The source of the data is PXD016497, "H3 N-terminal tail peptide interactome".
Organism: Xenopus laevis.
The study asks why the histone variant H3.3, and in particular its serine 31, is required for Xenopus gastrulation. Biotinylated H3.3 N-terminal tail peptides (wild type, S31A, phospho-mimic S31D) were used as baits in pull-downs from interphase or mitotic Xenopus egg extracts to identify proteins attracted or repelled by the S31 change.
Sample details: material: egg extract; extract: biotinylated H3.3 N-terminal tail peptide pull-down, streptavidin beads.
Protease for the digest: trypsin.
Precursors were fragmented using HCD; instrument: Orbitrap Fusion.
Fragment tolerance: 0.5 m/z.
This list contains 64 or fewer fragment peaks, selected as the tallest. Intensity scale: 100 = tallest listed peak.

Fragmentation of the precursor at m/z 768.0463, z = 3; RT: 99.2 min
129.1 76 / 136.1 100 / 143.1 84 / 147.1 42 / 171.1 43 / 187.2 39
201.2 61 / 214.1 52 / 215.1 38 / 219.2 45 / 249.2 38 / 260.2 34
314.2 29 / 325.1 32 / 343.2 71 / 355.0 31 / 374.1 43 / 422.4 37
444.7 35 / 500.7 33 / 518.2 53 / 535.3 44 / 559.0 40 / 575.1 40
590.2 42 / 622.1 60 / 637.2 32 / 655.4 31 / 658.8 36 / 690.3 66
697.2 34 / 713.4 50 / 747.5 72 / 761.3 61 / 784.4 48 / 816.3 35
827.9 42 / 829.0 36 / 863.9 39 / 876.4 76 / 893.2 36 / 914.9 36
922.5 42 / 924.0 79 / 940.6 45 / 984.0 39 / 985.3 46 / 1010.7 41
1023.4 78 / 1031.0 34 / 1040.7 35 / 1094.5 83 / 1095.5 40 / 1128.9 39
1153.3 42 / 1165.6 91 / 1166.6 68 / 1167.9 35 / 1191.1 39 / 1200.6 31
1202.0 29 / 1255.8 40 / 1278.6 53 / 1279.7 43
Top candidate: AAAEIYEEFLAAFEGGDGSKVK
Estimated confidence: 99%
Modified residues: none | Intensity explained: 43% | Bond coverage: 14 of 21 | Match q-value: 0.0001 | Species: Xenopus laevis
Interpreted peaks: y1 at 147.1, y5 at 518.2, y7 at 690.3, y8 at 747.5, y9 at 876.4, y10 at 1023.4, y11 at 1094.5, y12 at 1165.6, y13 at 1278.6, y14^2 at 713.4, y17^2 at 924.0, b2 at 143.1, b3 at 214.1, b4 at 343.2, b17^2 at 893.2, y1-18 at 129.1, immonium Y at 136.1, y11 isotope at 1095.5, y12 isotope at 1166.6, y13 isotope at 1279.7